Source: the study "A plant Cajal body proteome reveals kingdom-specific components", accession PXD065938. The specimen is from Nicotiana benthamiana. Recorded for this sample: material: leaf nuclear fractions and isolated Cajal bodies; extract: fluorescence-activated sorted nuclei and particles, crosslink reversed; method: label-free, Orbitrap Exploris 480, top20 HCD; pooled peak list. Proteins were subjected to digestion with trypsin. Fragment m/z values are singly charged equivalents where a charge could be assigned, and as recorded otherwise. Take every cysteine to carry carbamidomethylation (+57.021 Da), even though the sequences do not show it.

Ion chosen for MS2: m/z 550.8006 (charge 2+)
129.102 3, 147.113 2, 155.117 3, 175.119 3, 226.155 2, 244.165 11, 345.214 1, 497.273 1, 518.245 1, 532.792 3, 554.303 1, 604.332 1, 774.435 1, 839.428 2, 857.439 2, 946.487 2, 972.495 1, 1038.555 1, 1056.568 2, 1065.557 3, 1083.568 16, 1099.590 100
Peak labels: 244.165 y2, 129.102 y1-H2O, 155.117 b1, 857.439 b9, 839.428 b9-H2O, 946.487 y10, 226.155 y2-H2O, 147.113 y1, 345.214 y3, 774.435 y8, 604.332 y6, 497.273 b5
ID: (+26.02)-KGDAVASTTPK [highly likely]
Theoretical neutral mass: 1099.5873 Da
Precursor error: -0.6 ppm
Intensity explained: 19%
Bonds covered: 6 of 10
Neutral mass: 1099.587 Da
Residues whose order the peaks leave open: G2-D3, A4-V5, A6-T8